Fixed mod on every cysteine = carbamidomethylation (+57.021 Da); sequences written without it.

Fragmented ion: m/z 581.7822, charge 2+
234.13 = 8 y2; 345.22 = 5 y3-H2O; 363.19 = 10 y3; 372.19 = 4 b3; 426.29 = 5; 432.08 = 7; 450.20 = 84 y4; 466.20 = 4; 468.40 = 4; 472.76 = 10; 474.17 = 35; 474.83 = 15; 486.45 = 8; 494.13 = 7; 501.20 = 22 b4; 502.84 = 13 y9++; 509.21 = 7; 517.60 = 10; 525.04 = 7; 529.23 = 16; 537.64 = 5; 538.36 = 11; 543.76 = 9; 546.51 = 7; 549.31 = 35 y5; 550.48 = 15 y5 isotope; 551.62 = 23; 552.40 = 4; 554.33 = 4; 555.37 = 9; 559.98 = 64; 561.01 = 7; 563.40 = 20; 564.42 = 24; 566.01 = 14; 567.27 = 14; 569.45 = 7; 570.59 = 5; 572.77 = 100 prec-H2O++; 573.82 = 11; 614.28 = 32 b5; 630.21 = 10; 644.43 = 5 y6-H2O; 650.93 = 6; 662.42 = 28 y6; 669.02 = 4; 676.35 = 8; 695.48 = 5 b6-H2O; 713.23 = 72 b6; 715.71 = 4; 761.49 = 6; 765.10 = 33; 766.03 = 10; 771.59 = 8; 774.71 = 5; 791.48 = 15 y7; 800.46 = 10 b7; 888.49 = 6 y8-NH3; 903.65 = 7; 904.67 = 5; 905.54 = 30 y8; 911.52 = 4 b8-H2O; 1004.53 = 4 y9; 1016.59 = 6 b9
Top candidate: [+43.0058]-DVNELVSESK [0.90]
Elemental formula: C47H79N13O21
Mass error: -1.3 ppm
Source protein: Heme-based aerotactic transducer HemAT (hemAT, O07621)
Protein's organism: Bacillus subtilis
Residues the ladder does not order: none

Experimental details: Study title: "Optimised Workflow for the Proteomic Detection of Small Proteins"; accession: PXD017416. The sample was obtained from Bacillus subtilis subsp. subtilis str. 168. The sample: strain: 168 trp+; material: cells; extract: Lys-C digest; method: LTQ Orbitrap Elite, CID. The method of fragmentation was CID. The fragment scans are low resolution (about ±0.5 m/z).